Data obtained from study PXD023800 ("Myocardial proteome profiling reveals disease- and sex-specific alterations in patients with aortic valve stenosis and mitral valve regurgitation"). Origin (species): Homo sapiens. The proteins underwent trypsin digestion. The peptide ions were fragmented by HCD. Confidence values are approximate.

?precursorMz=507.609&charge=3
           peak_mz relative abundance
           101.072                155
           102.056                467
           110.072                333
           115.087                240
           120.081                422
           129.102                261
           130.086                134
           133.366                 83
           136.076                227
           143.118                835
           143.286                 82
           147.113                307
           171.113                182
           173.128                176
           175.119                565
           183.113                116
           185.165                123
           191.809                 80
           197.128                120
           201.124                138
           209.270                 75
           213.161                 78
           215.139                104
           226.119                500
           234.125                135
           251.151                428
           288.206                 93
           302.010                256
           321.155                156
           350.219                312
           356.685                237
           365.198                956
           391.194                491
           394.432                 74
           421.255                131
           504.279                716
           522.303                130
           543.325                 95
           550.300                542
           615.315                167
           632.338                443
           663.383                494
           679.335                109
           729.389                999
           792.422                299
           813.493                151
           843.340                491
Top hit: LHVAELEPQISER
Confidence in the match: near certain, 99%
Mods: none; Chemical formula: C66H109N19O22; Calculated monoisotopic mass: 1519.7995 Da; From protein: Obscurin (OBSCN, Q5VST9); Position in protein: 1709-1721; Protein's organism: Homo sapiens; Precursor neutral mass: 1519.805 Da; Stretches of unproven order: L1-H2, S11-E12
Assigned peaks:
729.389  y6
365.198  y6^2
143.118  internal-VA-CO
504.279  y4
175.119  y1
550.300  b5
226.119  internal-PQ
663.383  b6
391.194  y3
102.056  imm E
632.338  y5
251.151  b2
110.072  imm H
350.219  b3
792.422  b7
356.685  y6-NH3^2
171.113  internal-VA
173.128  internal-IS-CO
615.315  y5-NH3
101.072  imm Q
201.124  internal-IS
421.255  b4
522.303  a5
183.113  internal-IS-H2O